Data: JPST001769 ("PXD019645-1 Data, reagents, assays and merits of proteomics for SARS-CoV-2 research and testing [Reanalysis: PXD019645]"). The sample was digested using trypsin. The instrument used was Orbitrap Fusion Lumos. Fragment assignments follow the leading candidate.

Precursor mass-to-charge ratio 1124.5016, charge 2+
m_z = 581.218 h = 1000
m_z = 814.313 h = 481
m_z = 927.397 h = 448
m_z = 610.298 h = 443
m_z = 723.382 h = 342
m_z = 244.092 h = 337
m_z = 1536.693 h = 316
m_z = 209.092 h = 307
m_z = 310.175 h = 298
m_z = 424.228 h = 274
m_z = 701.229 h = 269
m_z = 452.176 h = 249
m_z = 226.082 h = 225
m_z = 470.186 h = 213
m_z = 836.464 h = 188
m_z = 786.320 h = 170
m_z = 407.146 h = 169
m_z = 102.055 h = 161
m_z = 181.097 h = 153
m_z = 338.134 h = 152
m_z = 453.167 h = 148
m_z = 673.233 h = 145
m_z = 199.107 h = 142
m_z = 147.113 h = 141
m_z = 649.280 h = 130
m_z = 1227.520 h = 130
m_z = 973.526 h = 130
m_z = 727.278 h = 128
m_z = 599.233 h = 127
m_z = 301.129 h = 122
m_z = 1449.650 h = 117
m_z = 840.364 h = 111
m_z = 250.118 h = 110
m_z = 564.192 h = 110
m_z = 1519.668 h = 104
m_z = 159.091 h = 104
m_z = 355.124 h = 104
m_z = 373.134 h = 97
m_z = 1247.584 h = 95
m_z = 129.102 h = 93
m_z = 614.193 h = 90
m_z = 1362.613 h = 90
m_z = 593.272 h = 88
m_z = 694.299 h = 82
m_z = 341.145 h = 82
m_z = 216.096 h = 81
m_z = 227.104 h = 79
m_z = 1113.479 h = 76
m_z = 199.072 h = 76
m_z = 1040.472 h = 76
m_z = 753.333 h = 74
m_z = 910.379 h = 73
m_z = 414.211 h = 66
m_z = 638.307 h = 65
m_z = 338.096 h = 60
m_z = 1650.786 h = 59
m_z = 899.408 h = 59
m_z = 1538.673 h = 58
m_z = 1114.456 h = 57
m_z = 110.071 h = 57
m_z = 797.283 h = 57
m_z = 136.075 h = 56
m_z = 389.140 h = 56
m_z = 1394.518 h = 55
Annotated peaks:
mz,ion
147.11,y1 +K
310.18,y2 +Y
610.30,y4 +WN
723.38,y5 +L
836.46,y6 +L
973.53,y7 +H
1247.58,y9 +C(+57.02)N
1362.61,y10 +D
1449.65,y11 +S
1536.69,y12 +S
227.10,b2 +EP
470.19,b4 +EN
599.23,b5 +E
129.10,y1-H2O
593.27,y4-NH3
1519.67,y12-NH3
209.09,b2-H2O
338.13,b3-H2O
452.18,b4-H2O
453.17,b4-NH3
581.22,b5-H2O
694.30,b6-H2O
1394.52,b12-H2O
102.06,a1
199.11,a2
216.10,EN-CO internal
226.08,EN-H2O internal
244.09,EN internal
301.13,WN internal
341.15,PEN internal
355.12,ENE-H2O internal
373.13,ENE internal
414.21,LWN internal
110.07,H immonium
136.08,Y immonium
159.09,W immonium
Best hit: EPENEISSDC(+57.02)NHLLWNYK
Posterior probability: 98%
Other candidates: none
Elemental formula: C97H142N26O34S; Mass error: -0.7 ppm; Cleavages seen: 13 of 17; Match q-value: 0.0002; Observed mass: 2246.989 Da